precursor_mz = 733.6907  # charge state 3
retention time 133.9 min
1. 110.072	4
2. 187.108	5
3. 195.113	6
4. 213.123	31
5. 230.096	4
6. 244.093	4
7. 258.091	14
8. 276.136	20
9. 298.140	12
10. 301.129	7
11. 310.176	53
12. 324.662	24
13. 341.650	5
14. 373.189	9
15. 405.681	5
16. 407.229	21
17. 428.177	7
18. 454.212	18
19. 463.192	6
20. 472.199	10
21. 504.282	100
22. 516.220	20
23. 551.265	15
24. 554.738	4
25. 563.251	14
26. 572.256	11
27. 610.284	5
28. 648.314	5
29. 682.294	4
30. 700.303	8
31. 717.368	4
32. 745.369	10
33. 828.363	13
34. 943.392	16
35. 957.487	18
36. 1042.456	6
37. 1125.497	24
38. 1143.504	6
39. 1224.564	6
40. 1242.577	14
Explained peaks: 213.123: y2+ +PP | 310.176: y3+ +P | 407.229: y4+ +P | 504.282: y5+ +P | 957.487: y9+ | 301.129: b2+ +HY | 516.220: b4+ +TN | 700.303: b6+ +PS | 828.363: b7+ +Q | 943.392: b8+ +D | 472.199: b8++ | 1042.456: b9+ +V | 1143.504: b10+ +T | 572.256: b10++ | 1242.577: b11+ +V | 195.113: y2-H2O+ | 682.294: b6-H2O+ | 341.650: b6-H2O++ | 405.681: b7-H2O++ | 463.192: b8-H2O++ | 1125.497: b10-H2O+ | 563.251: b10-H2O++ | 1224.564: b11-H2O+ | 230.096: int PC(+57.02)-CO | 244.093: int QD | 258.091: int PC(+57.02) | 428.177: int PSQD | 454.212: int VPC(+57.02)P | 551.265: int PC(+57.02)PVP | 648.314: int PC(+57.02)PVPP | 110.072: imm H
First choice: HYTNPSQDVTVPC(+57.02)PVPPPPP
Posterior probability: 99%
Precursor error: +1.6 ppm
Matched intensity: 84%
Bond coverage: 12 of 19
Precursor neutral mass: 2198.050 Da
Residues the ladder does not order: H1-Y2, T3-N4, P5-S6, P12-V15

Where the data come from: The sample derives from Homo sapiens. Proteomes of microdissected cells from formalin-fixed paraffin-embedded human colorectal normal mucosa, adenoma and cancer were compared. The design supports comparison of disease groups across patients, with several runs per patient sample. Sample conditions: material: colorectal tissue, microdissected cells (FFPE); clinical group: normal mucosa. Fragmentation: HCD.